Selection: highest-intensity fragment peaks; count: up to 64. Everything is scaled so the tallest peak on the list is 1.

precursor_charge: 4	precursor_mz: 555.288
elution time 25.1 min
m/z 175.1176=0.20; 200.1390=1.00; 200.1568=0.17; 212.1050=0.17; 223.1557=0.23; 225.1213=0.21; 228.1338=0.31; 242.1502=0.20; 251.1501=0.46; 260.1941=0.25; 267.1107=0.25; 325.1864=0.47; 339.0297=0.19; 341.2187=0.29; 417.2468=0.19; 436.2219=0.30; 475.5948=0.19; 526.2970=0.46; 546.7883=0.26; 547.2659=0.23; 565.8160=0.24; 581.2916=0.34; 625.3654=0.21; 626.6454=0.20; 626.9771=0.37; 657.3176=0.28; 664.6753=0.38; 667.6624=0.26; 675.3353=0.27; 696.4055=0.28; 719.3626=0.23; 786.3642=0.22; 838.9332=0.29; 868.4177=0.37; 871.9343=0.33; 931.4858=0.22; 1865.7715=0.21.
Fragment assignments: 200.1390: a2+, 526.2970: y4+, 626.9771: y16+++ isotope, 581.2916: b10++, 228.1338: b2+, 341.2187: b3+, 696.4055: y6+, 260.1941: y2+, 625.3654: y5+, 626.6454: y16+++
Proposed peptide: NLLHSDDTKHM[+15.9949]LTAVHELK
Match confidence: 90%
Molecular formula: C95H156N28O31S | Matched intensity: 35% | Source protein: Pentafunctional AROM polypeptide (ARO1, P08566) | Location: 446-464 | Observed mass: 2217.123 Da

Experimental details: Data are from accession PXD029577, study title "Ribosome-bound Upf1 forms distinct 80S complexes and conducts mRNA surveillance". Species of origin: Saccharomyces cerevisiae. Sample conditions: method: Orbitrap Fusion Lumos, C-terminal FLAG tag dataset. The proteins underwent trypsin digestion.